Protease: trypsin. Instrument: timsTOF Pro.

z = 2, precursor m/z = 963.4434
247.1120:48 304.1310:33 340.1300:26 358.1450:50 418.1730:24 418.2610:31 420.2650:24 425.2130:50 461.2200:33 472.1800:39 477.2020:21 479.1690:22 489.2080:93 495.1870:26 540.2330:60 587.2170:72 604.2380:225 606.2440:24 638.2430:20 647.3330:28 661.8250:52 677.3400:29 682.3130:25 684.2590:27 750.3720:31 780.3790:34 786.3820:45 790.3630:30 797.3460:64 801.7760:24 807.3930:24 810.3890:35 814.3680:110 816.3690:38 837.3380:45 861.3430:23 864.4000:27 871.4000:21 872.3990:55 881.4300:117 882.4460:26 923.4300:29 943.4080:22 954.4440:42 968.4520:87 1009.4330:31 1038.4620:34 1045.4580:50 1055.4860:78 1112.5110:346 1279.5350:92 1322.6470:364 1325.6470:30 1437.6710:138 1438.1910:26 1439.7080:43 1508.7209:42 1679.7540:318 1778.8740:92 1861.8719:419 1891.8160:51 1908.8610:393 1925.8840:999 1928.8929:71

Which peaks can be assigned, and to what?
1925.8840 = precursor, 1322.6470 = y13, 1112.5110 = y11, 1679.7540 = y17, 604.2380 = b6, 1437.6710 = y14, 881.4300 = y8, 814.3680 = b8, 489.2080 = b5, 1778.8740 = y18, 1279.5350 = b13, 968.4520 = y9, 1055.4860 = y10, 587.2170 = b6-NH3, 797.3460 = b8-NH3, 540.2330 = b6-CH4SO, 661.8250 = y13++, 1045.4580 = b11, 425.2130 = b5-CH4SO, 247.1120 = b2, 1508.7209 = y15, 954.4440 = precursor-H2O++, 472.1800 = b5-NH3, 810.3890 = y7, 1038.4620 = y10-NH3, 304.1310 = b3, 418.2610 = y4, 750.3720 = b8-CH4SO, 647.3330 = y6, 864.4000 = y8-NH3, 684.2590 = b7-NH3, 418.1730 = b4, 807.3930 = b9-CH4SO, 871.4000 = b9

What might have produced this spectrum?
M(+15.99)VGNADPIGSSAYNDALSK [0.99]